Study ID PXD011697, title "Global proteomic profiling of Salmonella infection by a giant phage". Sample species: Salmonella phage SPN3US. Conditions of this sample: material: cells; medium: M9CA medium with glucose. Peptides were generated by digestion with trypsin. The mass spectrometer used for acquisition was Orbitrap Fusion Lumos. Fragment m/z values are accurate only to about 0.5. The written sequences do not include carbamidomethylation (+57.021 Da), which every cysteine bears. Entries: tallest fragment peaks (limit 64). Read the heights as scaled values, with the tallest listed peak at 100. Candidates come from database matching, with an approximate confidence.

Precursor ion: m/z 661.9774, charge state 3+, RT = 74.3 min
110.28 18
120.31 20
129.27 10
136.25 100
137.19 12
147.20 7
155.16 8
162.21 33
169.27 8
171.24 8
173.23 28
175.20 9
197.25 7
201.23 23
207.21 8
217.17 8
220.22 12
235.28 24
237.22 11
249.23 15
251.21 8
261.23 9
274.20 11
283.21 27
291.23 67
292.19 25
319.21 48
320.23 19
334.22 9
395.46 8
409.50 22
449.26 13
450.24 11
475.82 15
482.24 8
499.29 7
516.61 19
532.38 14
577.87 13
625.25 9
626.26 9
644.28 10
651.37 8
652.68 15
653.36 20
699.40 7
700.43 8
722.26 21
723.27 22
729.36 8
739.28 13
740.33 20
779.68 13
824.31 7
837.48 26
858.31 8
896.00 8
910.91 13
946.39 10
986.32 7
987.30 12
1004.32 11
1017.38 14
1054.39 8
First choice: YFDTGVFHACSPWIQR
How sure: 0.99
Close rivals: none in contention
Molecular formula: C92H126N24O24S | Monoisotopic mass: 1982.9098 Da | Matched intensity: 24% | Backbone bonds with an ion: 9 of 15 | Measured neutral mass: 1982.910 Da
Peak annotations: 136.25 Y immonium, 283.21 a2, 837.48 y14^2+, 1017.38 y8, 577.87 y9^2+, 910.91 y15^2+, 946.39 y7, 175.20 y1, 651.37 y10^2+, 729.36 y12^2+, 499.29 a4, 699.40 y5